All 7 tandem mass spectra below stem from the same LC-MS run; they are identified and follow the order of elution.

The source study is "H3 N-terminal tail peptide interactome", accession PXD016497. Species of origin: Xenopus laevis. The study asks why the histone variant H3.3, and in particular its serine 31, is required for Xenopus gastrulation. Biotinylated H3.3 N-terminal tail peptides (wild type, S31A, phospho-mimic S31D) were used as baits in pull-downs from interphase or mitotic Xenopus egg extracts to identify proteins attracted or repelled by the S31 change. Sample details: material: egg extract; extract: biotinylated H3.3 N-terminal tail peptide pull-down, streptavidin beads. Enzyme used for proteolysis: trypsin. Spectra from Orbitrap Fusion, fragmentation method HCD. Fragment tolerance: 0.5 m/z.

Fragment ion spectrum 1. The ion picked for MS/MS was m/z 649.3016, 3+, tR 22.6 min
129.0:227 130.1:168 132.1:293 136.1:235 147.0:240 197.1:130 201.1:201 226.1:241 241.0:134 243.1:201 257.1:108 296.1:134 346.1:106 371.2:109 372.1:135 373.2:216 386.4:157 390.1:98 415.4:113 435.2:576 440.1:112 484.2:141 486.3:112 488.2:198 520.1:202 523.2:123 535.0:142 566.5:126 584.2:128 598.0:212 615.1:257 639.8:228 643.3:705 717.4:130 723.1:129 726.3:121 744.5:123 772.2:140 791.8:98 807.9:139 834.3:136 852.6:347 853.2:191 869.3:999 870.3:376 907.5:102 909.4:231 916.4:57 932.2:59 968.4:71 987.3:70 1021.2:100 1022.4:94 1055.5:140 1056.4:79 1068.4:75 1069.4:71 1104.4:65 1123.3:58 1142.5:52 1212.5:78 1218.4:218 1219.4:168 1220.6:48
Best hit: NQEENIYSVPHDSTQGK
Match confidence: almost certain
Bonds covered: 12 of 16
Neutral mass: 1944.883 Da
Residues whose order the peaks leave open: E4-N5, H11-D12, S13-T14, Q15-G16
Marked peaks: 129.0 = y1-H2O, 136.1 = immonium Y, 147.0 = y1, 243.1 = b2, 372.1 = b3, 435.2 = y8++, 520.1 = y5, 615.1 = b5, 643.3 = precursor-H2O+++, 772.2 = y7, 807.9 = b14++, 852.6 = y15++, 869.3 = y8, 870.3 = y8 iso1, 907.5 = y16-H2O++, 916.4 = y16++, 968.4 = y9, 1055.5 = y10, 1056.4 = y10 iso1, 1218.4 = y11, 1219.4 = y11 iso1

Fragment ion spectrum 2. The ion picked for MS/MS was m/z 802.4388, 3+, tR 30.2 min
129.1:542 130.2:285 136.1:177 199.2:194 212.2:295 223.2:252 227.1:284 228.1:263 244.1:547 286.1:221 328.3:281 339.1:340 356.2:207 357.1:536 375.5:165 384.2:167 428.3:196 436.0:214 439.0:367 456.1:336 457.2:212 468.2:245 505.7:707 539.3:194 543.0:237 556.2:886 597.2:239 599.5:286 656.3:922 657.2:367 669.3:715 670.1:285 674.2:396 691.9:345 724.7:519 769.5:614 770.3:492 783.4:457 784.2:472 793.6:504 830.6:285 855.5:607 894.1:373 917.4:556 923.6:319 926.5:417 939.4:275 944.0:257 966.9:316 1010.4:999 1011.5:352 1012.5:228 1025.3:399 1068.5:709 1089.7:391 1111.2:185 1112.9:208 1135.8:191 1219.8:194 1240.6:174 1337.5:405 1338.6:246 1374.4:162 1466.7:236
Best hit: VKEVQQQVEPETPEKPLTAVR
Match confidence: almost certain
Bonds covered: 12 of 20
Neutral mass: 2404.295 Da
Residues whose order the peaks leave open: P13-E14, P16-R21
Marked peaks: 339.1 = b3-H2O, 357.1 = b3, 428.3 = y4-H2O or a4, 456.1 = b4, 505.7 = y9++, 556.2 = y10++, 656.3 = y6, 657.2 = y6 iso1, 669.3 = y12++, 769.5 = y20+++, 783.4 = y14++, 784.2 = y7, 939.4 = b8, 1010.4 = y9, 1011.5 = y9 iso1, 1025.3 = y18++, 1068.5 = b9, 1089.7 = y19++, 1240.6 = y11, 1337.5 = y12, 1338.6 = y12 iso1, 1466.7 = y13

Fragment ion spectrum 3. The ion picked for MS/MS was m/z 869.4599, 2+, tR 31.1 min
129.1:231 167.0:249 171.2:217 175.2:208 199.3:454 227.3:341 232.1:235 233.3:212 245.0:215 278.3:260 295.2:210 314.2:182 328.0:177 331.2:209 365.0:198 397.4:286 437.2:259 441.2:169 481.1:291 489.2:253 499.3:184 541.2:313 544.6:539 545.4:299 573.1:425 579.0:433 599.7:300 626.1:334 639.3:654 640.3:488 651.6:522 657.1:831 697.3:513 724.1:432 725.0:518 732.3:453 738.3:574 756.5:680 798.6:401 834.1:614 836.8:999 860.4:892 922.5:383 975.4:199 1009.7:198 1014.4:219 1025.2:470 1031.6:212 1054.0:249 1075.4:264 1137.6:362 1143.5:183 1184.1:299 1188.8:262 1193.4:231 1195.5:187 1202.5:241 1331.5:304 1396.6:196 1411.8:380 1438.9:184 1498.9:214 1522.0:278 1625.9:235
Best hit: LLTSGENTALSQYKGR
Match confidence: almost certain
Bonds covered: 6 of 15
Neutral mass: 1736.905 Da
Residues whose order the peaks leave open: T3-E6, N7-T8, A9-L10, S11-K14
Marked peaks: 175.2 = y1, 199.3 = a2, 227.3 = b2, 232.1 = y2, 697.3 = b7-H2O, 738.3 = y6, 756.5 = y14++, 860.4 = precursor-H2O++, 922.5 = y8, 1137.6 = y10

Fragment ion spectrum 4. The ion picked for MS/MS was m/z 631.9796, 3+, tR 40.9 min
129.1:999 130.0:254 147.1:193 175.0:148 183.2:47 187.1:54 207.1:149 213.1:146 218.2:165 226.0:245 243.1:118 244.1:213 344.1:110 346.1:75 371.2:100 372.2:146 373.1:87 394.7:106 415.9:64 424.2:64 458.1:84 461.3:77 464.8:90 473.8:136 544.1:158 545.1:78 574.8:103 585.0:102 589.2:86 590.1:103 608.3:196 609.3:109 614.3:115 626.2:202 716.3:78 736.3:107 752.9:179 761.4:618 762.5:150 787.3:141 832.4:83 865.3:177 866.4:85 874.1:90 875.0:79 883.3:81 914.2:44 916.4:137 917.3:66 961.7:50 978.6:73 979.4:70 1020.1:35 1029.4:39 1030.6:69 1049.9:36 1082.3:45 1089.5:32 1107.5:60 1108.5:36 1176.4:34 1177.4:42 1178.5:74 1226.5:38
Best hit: (+42.01)-SDKPDMAEIEKFDKAK
Match confidence: almost certain
Bonds covered: 12 of 15
Neutral mass: 1892.917 Da
Residues whose order the peaks leave open: D2-K3, P4-M6
Marked peaks: 129.1 = y1-H2O, 147.1 = y1, 187.1 = b3++, 218.2 = y2, 346.1 = y3, 461.3 = y4, 589.2 = y15+++, 590.1 = y10++, 608.3 = y5, 626.2 = precursor-H2O+++, 716.3 = b6, 736.3 = y6, 761.4 = y13++, 787.3 = b7, 865.3 = y7 or b15-H2O++, 874.1 = y15-H2O++ or b15++, 883.3 = y15++, 916.4 = b8, 917.3 = b8 iso1, 978.6 = y8, 1029.4 = b9, 1089.5 = y9-H2O, 1107.5 = y9, 1108.5 = y9 iso1, 1178.5 = y10

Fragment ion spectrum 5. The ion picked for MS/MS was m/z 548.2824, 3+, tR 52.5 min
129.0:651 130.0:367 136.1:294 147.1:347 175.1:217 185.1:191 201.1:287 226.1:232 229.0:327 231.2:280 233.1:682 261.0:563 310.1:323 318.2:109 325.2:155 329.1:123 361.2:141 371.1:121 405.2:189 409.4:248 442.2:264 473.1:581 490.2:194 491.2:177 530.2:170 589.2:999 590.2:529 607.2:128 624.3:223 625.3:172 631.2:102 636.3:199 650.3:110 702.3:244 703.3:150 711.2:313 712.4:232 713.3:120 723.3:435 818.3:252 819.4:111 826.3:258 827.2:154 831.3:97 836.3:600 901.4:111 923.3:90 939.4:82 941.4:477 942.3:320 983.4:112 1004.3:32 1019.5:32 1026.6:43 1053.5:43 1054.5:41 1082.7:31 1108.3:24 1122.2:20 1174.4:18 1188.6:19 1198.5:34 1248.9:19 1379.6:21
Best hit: KELAFLDDSNTVYK
Match confidence: almost certain
Bonds covered: 9 of 13
Neutral mass: 1641.825 Da
Residues whose order the peaks leave open: K1-L3, N10-V12
Marked peaks: 129.0 = y1-H2O, 136.1 = immonium Y, 147.1 = y1, 310.1 = y2, 371.1 = b3, 409.4 = b7++, 442.2 = b4, 589.2 = b5, 607.2 = y5-NH3, 624.3 = y5, 702.3 = b6, 711.2 = y6, 826.3 = y7, 827.2 = y7 iso1, 923.3 = y8-H2O, 941.4 = y8, 942.3 = y8 iso1, 1019.5 = b9, 1054.5 = y9

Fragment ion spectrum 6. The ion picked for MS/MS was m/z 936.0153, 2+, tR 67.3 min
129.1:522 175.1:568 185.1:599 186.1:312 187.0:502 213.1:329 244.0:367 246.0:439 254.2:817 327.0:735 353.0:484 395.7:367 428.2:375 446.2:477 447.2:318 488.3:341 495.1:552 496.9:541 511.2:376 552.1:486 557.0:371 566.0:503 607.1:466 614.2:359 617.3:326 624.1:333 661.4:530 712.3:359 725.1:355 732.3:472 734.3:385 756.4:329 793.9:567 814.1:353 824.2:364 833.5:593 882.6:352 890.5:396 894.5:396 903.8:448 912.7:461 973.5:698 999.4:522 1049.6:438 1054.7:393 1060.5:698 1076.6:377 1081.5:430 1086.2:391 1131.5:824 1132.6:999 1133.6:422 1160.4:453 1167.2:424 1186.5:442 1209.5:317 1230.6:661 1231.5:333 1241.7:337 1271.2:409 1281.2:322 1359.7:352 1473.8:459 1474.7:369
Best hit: VLNANEVANLTASQTVVK
Match confidence: almost certain
Bonds covered: 12 of 17
Neutral mass: 1870.016 Da
Residues whose order the peaks leave open: V1-L2, N9-L10, S13-Q14, T15-V16, V17-K18
Marked peaks: 185.1 = a2, 213.1 = b2, 246.0 = y2, 327.0 = b3, 446.2 = y4, 661.4 = y6, 732.3 = y7, 833.5 = y8, 1060.5 = y10, 1131.5 = y11, 1230.6 = y12, 1231.5 = y12 iso1, 1359.7 = y13, 1473.8 = y14, 1474.7 = y14 iso1

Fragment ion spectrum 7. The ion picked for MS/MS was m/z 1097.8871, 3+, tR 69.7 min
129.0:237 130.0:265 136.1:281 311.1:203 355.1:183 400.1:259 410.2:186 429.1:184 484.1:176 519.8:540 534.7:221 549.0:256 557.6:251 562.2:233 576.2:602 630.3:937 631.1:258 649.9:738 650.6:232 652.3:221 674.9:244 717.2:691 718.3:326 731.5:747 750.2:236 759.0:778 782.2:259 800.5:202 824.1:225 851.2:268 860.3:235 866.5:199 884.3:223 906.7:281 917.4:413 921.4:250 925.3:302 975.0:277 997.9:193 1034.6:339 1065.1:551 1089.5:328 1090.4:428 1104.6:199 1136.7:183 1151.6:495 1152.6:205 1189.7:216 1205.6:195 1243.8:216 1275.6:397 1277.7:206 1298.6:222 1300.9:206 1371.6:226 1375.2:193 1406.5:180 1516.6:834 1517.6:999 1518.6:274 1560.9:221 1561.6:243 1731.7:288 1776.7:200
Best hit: IAPTRNEQQLFYVSQPGSSVATSLSPGEAEK
Match confidence: highly likely
Bonds covered: 12 of 30
Neutral mass: 3290.639 Da
Residues whose order the peaks leave open: I1-E7, S14-Q15, P16-S18, S19-V20, A21-T22, S23-L24, P26-K31
Marked peaks: 129.0 = y1-H2O, 136.1 = immonium Y, 519.8 = b9++, 576.2 = b10++, 630.3 = y6, 631.1 = y6 iso1, 649.9 = b11++, 717.2 = y7, 718.3 = y7 iso1, 731.5 = b12++, 759.0 = y16++, 782.2 = b7, 866.5 = y18++, 917.4 = y9, 997.9 = y20++, 1089.5 = y11, 1151.6 = b10, 1152.6 = b10 iso1, 1275.6 = y13, 1298.6 = b11, 1371.6 = b26-NH3++ or b26-H2O++, 1516.6 = y16, 1560.9 = b13, 1731.7 = y18